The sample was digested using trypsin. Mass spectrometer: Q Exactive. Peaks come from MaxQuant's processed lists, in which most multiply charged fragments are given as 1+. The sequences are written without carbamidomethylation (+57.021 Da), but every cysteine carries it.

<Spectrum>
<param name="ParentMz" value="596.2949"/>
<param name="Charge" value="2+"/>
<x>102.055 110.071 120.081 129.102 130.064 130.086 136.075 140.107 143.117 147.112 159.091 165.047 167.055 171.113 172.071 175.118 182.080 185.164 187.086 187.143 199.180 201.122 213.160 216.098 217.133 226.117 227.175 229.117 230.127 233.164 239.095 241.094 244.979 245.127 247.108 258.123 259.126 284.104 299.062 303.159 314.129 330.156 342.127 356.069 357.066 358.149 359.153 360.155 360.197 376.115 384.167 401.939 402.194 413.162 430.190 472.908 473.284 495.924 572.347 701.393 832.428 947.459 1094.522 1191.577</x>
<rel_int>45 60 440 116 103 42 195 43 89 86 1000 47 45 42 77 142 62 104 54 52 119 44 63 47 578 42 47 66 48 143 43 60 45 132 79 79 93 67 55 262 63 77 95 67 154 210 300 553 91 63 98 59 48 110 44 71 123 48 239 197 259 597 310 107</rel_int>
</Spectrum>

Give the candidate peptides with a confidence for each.
PFDMEVLANR (high, 99%)

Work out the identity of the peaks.
947.459 = y(8); 217.133 = a(2); 360.155 = b(3); 120.081 = imm. F; 1094.522 = y(9); 832.428 = y(7); 572.347 = y(5); 701.393 = y(6); 175.118 = y(1); 245.127 = b(2); 473.284 = y(4); 1191.577 = prec; 185.164 = internal VL-CO; 360.197 = y(3); 229.117 = internal EV; 213.160 = internal VL; 376.115 = internal DME; 102.055 = imm. E; 201.122 = internal EV-CO

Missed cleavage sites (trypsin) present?
Count: 0.

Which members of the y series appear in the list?
y1, y3, y4, y5, y6, y7, y8 and y9.

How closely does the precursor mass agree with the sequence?
The computed m/z is 596.2950; the error is therefore -0.1 ppm.

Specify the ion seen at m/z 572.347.
The signal at m/z 572.347 is annotated y(5): the last 5 residues (VLANR), charge 1+.